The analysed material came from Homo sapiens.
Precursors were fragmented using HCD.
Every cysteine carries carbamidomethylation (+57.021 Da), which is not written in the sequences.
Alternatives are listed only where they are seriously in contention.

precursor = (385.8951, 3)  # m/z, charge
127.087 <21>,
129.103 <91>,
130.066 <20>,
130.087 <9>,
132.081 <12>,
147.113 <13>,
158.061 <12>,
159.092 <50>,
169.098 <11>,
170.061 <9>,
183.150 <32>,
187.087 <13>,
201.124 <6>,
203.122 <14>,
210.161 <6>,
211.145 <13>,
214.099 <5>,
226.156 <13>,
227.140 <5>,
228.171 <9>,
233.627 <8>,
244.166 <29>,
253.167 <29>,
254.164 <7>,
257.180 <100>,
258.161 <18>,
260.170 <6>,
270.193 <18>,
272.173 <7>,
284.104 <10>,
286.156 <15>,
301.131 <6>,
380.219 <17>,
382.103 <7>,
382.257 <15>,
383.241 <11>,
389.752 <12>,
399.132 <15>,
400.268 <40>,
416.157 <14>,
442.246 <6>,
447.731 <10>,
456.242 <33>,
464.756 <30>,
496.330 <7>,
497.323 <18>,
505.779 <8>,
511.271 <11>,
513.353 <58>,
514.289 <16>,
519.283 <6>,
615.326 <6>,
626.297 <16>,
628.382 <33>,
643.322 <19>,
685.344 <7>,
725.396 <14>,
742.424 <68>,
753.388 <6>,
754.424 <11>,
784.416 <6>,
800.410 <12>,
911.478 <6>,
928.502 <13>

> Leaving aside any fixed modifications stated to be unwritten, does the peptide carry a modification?
Negative.

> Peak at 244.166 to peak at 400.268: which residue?
Delta = 156.102; match: arginine (R) (residue mass 156.101).

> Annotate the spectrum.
[(129.103, "y1-H2O"), (130.087, "y1-NH3"), (147.113, "y1"), (159.092, "imm W"), (210.161, "b2-H2O"), (211.145, "b2-NH3"), (226.156, "y2-H2O"), (227.140, "y2-NH3"), (228.171, "b2"), (244.166, "y2"), (254.164, "internal RP"), (257.180, "y4++"), (258.161, "internal VW-CO"), (270.193, "internal LR"), (286.156, "internal VW"), (301.131, "internal WN"), (380.219, "prec-NH3+++"), (382.257, "y3-H2O"), (383.241, "y3-NH3"), (400.268, "y3"), (416.157, "internal WND"), (456.242, "y7-NH3++"), (464.756, "y7++"), (496.330, "y4-NH3"), (505.779, "y8-NH3++"), (511.271, "b4-NH3"), (513.353, "y4"), (514.289, "y8++"), (615.326, "a5"), (626.297, "b5-NH3"), (628.382, "y5"), (643.322, "b5"), (725.396, "y6-NH3"), (742.424, "y6"), (911.478, "y7-NH3"), (928.502, "y7")]

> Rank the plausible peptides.
KVWNDLRPK 99%

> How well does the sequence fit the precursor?
The calculated m/z is 385.8926, so the error is +6.4 ppm.